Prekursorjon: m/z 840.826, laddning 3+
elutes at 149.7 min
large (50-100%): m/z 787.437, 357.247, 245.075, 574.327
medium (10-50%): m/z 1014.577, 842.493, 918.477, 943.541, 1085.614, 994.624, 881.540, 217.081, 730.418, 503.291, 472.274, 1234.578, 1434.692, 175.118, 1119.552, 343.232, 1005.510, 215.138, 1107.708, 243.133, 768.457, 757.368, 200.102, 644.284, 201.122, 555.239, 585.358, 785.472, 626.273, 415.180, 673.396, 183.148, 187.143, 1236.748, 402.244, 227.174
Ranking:
1. KITPGTGIILLEAQAATGSILDPIK	0.99
Mods: none; Elemental formula: C114H198N28O35; Bonds covered: 14 of 24; Protein's organism: Sparus aurata
Labelled peaks: 357.247 = y3; 472.274 = y4; 585.358 = y5; 785.472 = y7; 842.493 = y8; 943.541 = y9; 1014.577 = y10; 1085.614 = y11; 343.232 = b3; 768.457 = b8; 881.540 = b9; 994.624 = b10; 1107.708 = b11; 1236.748 = b12
Probably mixed in: DELGASAILTISLDNSMGGVATQVR (3+), giving 175.118 = y1; 245.075 = b2; 402.244 = y3; 415.180 = b4; 503.291 = y4; 574.327 = y5; 644.284 = b7; 673.396 = y6; 730.418 = y7; 757.368 = b8; 787.437 = y8; 918.477 = y9; 1005.510 = y10; 1119.552 = y11; 1234.578 = y12; 1434.692 = y14

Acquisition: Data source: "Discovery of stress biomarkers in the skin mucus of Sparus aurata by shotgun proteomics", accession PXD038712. The sample originates from Sparus aurata. Experimental condition: material: skin mucus; treatment: hypoxia. Digested with trypsin. Which instrument? Q Exactive.